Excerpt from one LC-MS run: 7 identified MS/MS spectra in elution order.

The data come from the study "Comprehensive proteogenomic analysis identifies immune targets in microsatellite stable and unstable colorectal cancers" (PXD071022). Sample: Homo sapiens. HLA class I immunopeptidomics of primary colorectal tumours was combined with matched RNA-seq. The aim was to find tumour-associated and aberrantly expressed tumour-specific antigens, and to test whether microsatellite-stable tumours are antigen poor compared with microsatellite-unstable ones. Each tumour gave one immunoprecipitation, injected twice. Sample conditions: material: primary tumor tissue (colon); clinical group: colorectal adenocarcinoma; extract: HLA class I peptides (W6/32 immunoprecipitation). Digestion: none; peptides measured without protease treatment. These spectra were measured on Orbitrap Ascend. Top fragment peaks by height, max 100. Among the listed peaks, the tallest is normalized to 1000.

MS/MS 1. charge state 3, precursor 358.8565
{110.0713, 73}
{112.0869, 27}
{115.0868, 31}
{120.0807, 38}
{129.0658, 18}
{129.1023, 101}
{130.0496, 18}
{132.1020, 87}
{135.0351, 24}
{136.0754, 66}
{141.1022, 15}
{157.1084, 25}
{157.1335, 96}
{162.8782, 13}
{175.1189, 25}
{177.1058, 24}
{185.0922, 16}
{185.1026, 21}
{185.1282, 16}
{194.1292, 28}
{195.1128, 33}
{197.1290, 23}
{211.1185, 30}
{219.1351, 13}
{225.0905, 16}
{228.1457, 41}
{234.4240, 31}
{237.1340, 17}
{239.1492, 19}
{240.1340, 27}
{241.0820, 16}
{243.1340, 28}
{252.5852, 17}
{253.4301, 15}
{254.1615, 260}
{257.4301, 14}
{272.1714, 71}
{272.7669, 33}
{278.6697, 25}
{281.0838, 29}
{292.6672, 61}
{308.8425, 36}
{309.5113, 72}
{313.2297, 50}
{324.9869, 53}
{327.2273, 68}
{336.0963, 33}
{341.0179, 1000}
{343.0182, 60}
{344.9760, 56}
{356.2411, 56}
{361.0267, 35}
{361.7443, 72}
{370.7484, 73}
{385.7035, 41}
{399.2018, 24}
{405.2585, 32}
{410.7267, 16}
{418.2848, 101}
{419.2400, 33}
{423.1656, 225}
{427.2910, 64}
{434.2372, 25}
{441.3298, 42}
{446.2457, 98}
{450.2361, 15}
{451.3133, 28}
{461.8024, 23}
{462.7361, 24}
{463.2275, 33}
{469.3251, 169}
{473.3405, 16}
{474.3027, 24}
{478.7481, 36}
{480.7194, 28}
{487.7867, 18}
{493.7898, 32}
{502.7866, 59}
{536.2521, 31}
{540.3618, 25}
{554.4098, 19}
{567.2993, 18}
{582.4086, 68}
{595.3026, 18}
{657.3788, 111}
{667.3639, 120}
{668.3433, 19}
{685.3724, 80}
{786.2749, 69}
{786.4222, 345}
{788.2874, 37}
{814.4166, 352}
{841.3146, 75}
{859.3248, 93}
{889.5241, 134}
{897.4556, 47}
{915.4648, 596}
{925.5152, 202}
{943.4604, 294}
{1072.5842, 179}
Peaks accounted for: y(1) 132.1020 | b(2) 228.1457 | b(5)^2 292.6672 | b(6) 685.3724 | b(7) 814.4166 | b(8) 943.4604 | y(2)-H2O 243.1340 | b(2)-NH3 211.1185 | b(5)-NH3 567.2993 | b(6)-H2O 667.3639 | b(6)-NH3 668.3433 | b(7)-NH3^2 399.2018 | b(8)-H2O^2 463.2275 | a(6) 657.3788 | a(7) 786.4222 | a(8) 915.4648 | imm R-NH3 112.0869
Top hit: RARAETEEL
How sure: 95%
Runners-up: RERAATEEL (confidence 5%)
Another sequence also explains some of the peaks.
Modifications: none; From protein: Protein PML (PML, P29590)

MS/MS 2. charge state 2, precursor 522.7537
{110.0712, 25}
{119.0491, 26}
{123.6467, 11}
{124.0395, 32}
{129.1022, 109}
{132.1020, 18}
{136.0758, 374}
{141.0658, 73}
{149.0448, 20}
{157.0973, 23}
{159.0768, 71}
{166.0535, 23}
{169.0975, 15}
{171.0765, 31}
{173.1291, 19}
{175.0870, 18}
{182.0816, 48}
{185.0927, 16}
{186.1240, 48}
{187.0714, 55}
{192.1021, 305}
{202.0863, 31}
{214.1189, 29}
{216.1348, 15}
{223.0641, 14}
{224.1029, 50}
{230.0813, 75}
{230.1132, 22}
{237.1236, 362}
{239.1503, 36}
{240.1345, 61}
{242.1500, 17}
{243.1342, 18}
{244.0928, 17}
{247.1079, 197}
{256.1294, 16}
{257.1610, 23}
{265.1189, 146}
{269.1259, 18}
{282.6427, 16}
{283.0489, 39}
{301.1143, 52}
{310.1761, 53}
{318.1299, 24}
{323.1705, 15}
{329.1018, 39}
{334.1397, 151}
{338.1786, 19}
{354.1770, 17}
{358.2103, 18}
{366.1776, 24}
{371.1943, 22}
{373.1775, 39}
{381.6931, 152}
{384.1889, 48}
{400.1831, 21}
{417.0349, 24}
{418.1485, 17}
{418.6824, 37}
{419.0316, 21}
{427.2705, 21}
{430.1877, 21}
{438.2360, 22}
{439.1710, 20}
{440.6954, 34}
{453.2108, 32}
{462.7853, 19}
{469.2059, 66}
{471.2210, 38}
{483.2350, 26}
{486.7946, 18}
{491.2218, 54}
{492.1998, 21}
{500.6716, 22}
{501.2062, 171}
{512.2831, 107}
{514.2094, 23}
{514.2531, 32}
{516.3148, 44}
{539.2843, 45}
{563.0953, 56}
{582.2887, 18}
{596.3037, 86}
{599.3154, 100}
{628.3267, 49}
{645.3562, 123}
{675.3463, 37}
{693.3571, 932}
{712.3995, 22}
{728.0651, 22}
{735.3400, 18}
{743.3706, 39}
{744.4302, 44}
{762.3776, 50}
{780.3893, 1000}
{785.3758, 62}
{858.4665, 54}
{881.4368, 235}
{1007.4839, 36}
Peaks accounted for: y(1) 182.0816 | y(2) 310.1761 | y(3) 438.2360 | y(4) 539.2843 | y(5) 596.3037 | y(6) 693.3571 | y(7) 780.3893 | y(8) 881.4368 | b(2) 265.1189 | y(6)-H2O 675.3463 | y(6)-H2O^2 338.1786 | y(7)-H2O 762.3776 | y(7)-H2O^2 381.6931 | b(2)-H2O 247.1079 | b(3)-H2O 334.1397 | a(2) 237.1236 | int GT-H2O 141.0658 | int SP-CO 157.0973 | int GT 159.0768 | int SP 185.0927 | int TQ 230.1132 | int PGT 256.1294 | int QK 257.1610 | int TQK 358.2103 | int PGTQ 384.1889 | int PGTQK 512.2831 | imm Y 136.0758
Top hit: YTSPGTQKY
How sure: 99%
Runners-up: none found
Modifications: none; From protein: Transcription initiation factor TFIID subunit 2 (TAF2, Q6P1X5)
Probably co-isolated: GENVEKQQL (2+), giving y(1) 132.1020 | b(2) 187.0714 | b(3) 301.1143 | b(4) 400.1831 | y(4) 516.3148 | y(5) 645.3562 | y(6) 744.4302 | b(7) 785.3758 | y(7) 858.4665

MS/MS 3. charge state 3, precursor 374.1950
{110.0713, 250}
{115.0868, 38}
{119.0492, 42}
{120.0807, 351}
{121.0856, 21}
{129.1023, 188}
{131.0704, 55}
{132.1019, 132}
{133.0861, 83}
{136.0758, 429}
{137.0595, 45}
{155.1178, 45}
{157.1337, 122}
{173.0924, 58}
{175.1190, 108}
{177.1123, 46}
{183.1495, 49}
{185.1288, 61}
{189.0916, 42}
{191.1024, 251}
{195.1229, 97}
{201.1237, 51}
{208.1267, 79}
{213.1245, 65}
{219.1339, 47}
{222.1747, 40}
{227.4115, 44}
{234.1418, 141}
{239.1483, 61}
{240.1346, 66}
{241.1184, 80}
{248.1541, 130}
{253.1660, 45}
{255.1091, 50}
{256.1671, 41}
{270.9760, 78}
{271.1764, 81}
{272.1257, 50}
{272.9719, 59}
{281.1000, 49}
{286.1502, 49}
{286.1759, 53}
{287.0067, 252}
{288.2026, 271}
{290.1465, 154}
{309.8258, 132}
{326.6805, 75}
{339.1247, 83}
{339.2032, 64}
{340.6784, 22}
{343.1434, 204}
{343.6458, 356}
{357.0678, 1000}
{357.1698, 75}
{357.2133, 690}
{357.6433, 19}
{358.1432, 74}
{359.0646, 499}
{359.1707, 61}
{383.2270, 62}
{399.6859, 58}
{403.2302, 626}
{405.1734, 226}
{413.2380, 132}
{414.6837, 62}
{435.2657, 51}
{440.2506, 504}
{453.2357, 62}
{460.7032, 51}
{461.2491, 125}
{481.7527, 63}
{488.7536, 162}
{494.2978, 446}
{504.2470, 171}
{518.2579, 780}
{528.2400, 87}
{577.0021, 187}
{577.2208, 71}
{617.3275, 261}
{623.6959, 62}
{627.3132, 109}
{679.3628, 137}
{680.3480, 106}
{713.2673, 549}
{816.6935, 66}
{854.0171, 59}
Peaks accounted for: y(1) 132.1019 | y(2) 288.2026 | y(3) 403.2302 | y(4) 518.2579 | y(5) 617.3275 | b(3) 357.2133 | b(4) 504.2470 | y(2)-NH3 271.1764 | b(2)-H2O 240.1346 | b(2)-NH3 241.1184 | b(3)-H2O 339.2032 | b(4)-CH4SO 440.2506
Top hit: KEVM(+15.99)VDDRL
How sure: 99%
Runners-up: none found
Modifications: oxidation on M4; From protein: Ras-related protein Rab-7a (RAB7A, P51149)

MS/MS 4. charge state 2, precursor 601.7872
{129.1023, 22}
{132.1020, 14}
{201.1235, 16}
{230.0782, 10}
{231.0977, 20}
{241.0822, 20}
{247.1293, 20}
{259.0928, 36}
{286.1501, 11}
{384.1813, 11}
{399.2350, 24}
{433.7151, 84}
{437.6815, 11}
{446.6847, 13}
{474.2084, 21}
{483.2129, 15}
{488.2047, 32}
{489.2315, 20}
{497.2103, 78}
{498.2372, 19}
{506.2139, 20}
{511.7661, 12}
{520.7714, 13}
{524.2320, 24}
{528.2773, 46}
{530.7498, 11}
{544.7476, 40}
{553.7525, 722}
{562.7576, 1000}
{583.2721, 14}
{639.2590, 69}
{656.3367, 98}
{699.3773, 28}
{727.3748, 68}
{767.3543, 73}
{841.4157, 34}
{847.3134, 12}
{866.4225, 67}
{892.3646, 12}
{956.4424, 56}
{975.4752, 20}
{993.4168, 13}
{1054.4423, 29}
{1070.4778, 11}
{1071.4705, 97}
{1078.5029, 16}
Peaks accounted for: y(1) 132.1020 | y(2) 247.1293 | b(2) 286.1501 | b(3) 399.2350 | b(4) 528.2773 | b(5) 656.3367 | b(6) 727.3748 | b(7) 841.4157 | b(8) 956.4424 | b(9) 1071.4705 | b(9)-NH3 1054.4423 | a(6) 699.3773
Top hit: RELEQANDDL
How sure: 99%
Runners-up: none found
Modifications: none

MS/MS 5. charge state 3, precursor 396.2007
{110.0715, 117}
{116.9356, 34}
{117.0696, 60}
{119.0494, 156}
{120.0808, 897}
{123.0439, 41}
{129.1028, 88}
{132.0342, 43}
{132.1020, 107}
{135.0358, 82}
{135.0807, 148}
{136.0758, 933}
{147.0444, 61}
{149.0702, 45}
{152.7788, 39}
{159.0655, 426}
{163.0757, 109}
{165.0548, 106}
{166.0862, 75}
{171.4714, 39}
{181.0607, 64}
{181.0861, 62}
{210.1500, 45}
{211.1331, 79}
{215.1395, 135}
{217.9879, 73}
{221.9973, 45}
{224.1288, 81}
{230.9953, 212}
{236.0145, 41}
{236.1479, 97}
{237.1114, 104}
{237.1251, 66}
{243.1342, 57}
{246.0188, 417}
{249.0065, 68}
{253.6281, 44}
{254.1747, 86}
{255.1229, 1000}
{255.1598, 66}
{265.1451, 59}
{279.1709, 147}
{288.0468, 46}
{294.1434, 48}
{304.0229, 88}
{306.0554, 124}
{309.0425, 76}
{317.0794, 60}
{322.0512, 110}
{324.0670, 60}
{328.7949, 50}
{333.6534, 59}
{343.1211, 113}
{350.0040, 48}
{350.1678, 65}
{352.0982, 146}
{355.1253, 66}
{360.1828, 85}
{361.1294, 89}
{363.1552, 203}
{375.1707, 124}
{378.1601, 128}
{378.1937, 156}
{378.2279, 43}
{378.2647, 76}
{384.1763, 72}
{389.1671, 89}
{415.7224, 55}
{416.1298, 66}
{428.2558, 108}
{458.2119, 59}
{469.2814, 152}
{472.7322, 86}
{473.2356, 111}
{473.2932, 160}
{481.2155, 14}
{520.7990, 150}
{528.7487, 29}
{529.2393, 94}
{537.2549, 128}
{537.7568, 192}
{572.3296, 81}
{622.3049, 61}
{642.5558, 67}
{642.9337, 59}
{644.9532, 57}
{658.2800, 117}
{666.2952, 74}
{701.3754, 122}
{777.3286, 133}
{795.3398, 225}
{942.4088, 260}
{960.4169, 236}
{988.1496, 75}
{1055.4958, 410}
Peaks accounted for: y(1) 132.1020 | y(2) 279.1709 | y(4) 572.3296 | y(5) 701.3754 | y(7)^2 472.7322 | y(8)^2 537.2549 | b(2) 243.1342 | b(8) 1055.4958 | a(2) 215.1395 | imm H 110.0715 | imm F 120.0808
Top hit: LEDQERHFL
How sure: 90%
Runners-up: none found
Modifications: none; From protein: Nuclear pore glycoprotein p62 (NUP62, P37198)

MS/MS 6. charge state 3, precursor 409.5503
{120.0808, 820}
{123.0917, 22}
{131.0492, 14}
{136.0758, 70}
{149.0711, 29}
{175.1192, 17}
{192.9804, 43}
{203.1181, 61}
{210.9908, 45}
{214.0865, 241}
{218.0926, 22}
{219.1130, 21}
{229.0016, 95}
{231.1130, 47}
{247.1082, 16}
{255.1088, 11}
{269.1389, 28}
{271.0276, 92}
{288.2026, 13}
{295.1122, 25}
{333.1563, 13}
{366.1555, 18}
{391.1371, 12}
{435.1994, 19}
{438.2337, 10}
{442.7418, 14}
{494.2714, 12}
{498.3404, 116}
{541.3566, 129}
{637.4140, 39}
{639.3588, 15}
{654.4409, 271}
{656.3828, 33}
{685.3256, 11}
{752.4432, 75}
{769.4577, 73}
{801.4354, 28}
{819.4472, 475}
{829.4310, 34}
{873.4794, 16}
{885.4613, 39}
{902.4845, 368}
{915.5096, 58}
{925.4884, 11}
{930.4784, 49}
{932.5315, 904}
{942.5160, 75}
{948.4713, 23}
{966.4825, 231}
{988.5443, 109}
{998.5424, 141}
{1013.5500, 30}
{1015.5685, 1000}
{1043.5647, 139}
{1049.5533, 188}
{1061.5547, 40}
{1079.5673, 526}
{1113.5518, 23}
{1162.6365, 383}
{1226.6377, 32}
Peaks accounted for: y(2) 288.2026 | y(4) 498.3404 | y(5) 654.4409 | y(7) 932.5315 | y(8) 1079.5673 | b(2) 295.1122 | y(5)-NH3 637.4140 | y(6)-NH3 752.4432 | y(7)-NH3 915.5096 | y(8)-CH4SO 1015.5685 | y(8)-H2O 1061.5547 | b(2)-CH4SO 231.1130 | parent 1226.6377 | int YDR 435.1994 | imm F 120.0808 | imm Y 136.0758
Top hit: FM(+15.99)YDRPLRL
How sure: 99%
Runners-up: none found
Modifications: oxidation on M2; From protein: Collagen alpha-3(VI) chain (COL6A3, P12111)

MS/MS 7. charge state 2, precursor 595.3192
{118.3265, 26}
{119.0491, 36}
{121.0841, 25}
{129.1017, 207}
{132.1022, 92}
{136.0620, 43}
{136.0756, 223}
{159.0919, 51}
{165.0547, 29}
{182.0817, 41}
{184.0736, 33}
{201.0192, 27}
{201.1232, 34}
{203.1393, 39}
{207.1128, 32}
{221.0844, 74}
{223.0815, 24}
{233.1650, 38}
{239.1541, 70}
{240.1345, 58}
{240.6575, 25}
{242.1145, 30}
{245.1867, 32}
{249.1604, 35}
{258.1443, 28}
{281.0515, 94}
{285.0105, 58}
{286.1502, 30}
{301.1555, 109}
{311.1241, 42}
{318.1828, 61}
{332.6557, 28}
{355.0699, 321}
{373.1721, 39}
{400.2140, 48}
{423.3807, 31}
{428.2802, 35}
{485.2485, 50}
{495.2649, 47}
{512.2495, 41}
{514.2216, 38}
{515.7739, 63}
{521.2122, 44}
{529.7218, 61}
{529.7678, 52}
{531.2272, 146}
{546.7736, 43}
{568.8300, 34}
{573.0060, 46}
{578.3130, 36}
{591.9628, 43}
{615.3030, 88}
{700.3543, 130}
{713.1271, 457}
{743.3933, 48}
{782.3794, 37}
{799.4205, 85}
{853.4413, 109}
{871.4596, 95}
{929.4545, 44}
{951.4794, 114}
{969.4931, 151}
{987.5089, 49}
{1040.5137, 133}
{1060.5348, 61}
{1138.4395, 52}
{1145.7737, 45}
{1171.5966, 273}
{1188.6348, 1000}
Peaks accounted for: y(1) 132.1022 | y(2) 203.1393 | b(2) 258.1443 | b(6) 700.3543 | b(7) 799.4205 | b(7)^2 400.2140 | b(9) 987.5089 | b(10)^2 529.7678 | b(2)-H2O 240.1345 | b(9)-H2O 969.4931 | b(9)-H2O^2 485.2485 | b(10)-H2O 1040.5137
Top hit: KELEEAVTSAL
How sure: 85%
Runners-up: none found
Modifications: none; From protein: Microtubule-actin cross-linking factor 1, isoforms 1/2/3/4/5 (MACF1, Q9UPN3)